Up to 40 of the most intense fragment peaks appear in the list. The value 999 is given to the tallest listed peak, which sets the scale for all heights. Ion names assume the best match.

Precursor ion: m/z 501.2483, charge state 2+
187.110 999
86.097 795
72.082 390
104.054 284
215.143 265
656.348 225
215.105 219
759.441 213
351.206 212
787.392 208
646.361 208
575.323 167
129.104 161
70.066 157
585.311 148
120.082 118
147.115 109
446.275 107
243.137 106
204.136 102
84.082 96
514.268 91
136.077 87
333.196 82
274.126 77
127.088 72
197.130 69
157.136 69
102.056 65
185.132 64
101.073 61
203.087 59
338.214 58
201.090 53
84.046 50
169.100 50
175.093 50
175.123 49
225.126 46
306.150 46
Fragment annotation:
imm(V)	72.082
imm(K-NH3)	84.082
imm(M)	104.054
imm(F)	120.082
y1-H2O	129.104
imm(Y)	136.077
y1	147.115
internal-MA-CO	175.093
a2	187.110
internal-MA	203.087
y2	204.136
b2	215.105
internal-MAA	274.126
internal-AAY	306.150
y3-H2O	333.196
y3	351.206
y4	514.268
y5	585.311
y6	656.348
y7	787.392
Leading candidate: DVMAAYFGK
Estimated probability: 0.99
Modifications: none | Chemical formula: C46H68N10O13S | Theoretical neutral mass: 1000.4688 Da | Error: +13.2 ppm | Intensity explained: 58% | Bonds covered: 7 of 8 | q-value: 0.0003 | Species: Homo sapiens | Neutral mass: 1000.482 Da | Termini: one end was not made by the enzyme | Order not shown by the fragments: D1-V2

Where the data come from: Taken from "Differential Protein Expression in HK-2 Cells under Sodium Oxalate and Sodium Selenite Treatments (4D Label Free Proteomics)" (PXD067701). The biological material was derived from Homo sapiens. Proteolysis: trypsin. Fragment spectra were generated by HCD and measured on Q Exactive.